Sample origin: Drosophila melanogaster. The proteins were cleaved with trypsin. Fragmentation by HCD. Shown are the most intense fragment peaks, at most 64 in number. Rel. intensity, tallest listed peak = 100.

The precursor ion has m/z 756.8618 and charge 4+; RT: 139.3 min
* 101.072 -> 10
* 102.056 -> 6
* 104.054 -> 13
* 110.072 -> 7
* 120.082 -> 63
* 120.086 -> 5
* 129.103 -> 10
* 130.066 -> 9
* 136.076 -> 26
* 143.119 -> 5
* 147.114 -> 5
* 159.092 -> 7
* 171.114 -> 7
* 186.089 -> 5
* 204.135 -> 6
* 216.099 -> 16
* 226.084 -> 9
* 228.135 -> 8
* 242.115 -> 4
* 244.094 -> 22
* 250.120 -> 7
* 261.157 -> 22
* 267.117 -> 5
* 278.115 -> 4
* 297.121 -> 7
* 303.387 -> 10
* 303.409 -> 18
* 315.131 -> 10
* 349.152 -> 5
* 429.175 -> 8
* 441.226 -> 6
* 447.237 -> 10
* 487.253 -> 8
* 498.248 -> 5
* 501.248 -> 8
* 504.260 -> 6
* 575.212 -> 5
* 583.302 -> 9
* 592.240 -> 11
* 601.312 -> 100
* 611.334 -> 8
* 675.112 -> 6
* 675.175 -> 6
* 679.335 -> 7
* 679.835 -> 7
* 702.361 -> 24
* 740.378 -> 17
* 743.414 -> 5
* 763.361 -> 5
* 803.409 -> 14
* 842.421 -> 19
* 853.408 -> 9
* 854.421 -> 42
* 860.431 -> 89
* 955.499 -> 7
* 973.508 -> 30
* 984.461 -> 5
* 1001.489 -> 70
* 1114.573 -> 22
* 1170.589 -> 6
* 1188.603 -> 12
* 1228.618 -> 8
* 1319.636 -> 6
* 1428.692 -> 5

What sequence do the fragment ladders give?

Given a precursor m/z of 756.8618 and a charge of 4+, the neutral mass equals 3023.418 Da.

With water plus a proton (19.018) as the starting point, the y ladder from the C-terminus reads:
y1 147.114: +128.096 = K
y2 204.135: +57.021 = G
y3 261.157: +57.022 = G
y4 447.237: +186.080 = W
y5 504.260: +57.023 = G
y6 601.312: +97.052 = P
y7 702.361: +101.049 = T
y8 803.409: +101.048 = T
y9 860.431: +57.022 = G
y10 973.508: +113.077 = L/I
y12 1188.603: +215.095 = a mass that would fit N + T, or Q + S
Step from the final y ion to the whole peptide (MH+): 1835.82 = a stretch that the mass alone does not identify

b ions: N-terminus first, starting mass one proton (1.007):
b 441.226: +440.219 = a stretch that the mass alone does not identify
b 498.248: +57.022 = G
b 611.334: +113.086 = L/I
b 740.378: +129.044 = E
b 854.421: +114.043 = N
b 1001.489: +147.068 = F
b 1114.573: +113.084 = L/I
b 1228.618: +114.045 = N
b 1428.692: +200.074 = a mass that would fit A + E

From b 1428.692, y 1188.603 and the neutral mass: 408.14 = a stretch that the mass alone does not identify

So far the sequence reads [gap 440.219]GLENFLN[gap 200.074][gap 408.14][gap 215.095]LGTTPGWGGK, with masses in place of the unread parts. Read L as L or I.

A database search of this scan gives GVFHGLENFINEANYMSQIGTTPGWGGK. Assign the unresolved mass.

440.219 = GVFH (calculated 440.217)
200.074 = EA (calculated 200.080)
408.14 = NYM (calculated 408.147)
215.095 = SQ (calculated 215.091)
Total: 3023.424 Da calculated, 3023.418 Da from the precursor.

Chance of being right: 0.90
Fragment assignments:
immonium Q: 101.072
immonium E: 102.056
immonium M: 104.054
immonium H: 110.072
immonium F: 120.082
a2+: 129.103
immonium Y: 136.076
GL-CO internal: 143.119
y1+: 147.114
immonium W: 159.092
GL internal: 171.114
AN internal: 186.089
y2+: 204.135
SQ internal: 216.099
EN-H2O internal: 226.084
IN internal: 228.135
EN internal: 244.094
NY-CO internal: 250.120
y3+: 261.157
NY internal: 278.115
NEA-H2O internal: 297.121
NEA internal: 315.131
ANY internal: 349.152
NEAN internal: 429.175
b4+: 441.226
y4+: 447.237
b5+: 498.248
b9++: 501.248
y5+: 504.260
y6+: 601.312
b6+: 611.334
b12++: 679.335
b12++ isotope: 679.835
y7+: 702.361
b7+: 740.378
b14-NH3++: 763.361
y8+: 803.409
y9-H2O+: 842.421
b15++: 853.408
b8+: 854.421
y9+: 860.431
y10-H2O+: 955.499
y10+: 973.508
b9-NH3+: 984.461
b9+: 1001.489
b10+: 1114.573
y12-H2O+: 1170.589
y12+: 1188.603
b11+: 1228.618
b13+: 1428.692